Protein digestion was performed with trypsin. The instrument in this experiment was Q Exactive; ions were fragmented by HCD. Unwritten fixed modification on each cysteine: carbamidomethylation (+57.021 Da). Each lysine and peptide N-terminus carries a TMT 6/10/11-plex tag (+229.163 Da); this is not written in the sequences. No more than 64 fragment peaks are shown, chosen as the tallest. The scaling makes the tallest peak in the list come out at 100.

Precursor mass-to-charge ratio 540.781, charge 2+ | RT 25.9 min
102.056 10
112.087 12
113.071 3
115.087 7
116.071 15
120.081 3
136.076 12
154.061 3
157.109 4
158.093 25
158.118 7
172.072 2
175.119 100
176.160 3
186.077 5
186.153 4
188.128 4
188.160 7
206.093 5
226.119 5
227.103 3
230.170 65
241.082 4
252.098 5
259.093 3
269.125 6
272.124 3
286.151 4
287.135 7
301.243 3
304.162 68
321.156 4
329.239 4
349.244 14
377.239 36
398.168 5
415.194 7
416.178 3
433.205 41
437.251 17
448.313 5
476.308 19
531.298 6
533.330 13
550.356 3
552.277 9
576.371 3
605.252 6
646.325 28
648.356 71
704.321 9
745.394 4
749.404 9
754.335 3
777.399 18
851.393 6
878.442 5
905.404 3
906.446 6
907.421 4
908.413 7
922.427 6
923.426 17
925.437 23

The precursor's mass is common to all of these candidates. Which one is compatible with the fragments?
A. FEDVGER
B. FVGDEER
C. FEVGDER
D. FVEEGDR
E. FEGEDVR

B. The b and y ions that match come to 6 for A, 11 for B, 6 for C, 6 for D and 4 for E.

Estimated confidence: confident, 99%
Ion assignments: y(1) (175.12) | y(2) (304.16) | y(3) (433.21) | y(5) (605.25) | y(6) (704.32) | b(1) (377.24) | b(2) (476.31) | b(3) (533.33) | b(4) (648.36) | b(5) (777.40) | b(6) (906.45) | y(1)-H2O (157.11) | y(1)-NH3 (158.09) | y(2)-H2O (286.15) | y(2)-NH3 (287.14) | y(3)-H2O (415.19) | y(3)-NH3 (416.18) | a(1) (349.24) | a(2) (448.31) | a(5) (749.40) | a(6) (878.44) | EE-H2O internal (241.08) | EE internal (259.09) | VGD internal (272.12) | immonium E (102.06) | immonium R-NH3 (112.09) | immonium F (120.08) | cleaved tag (230.17)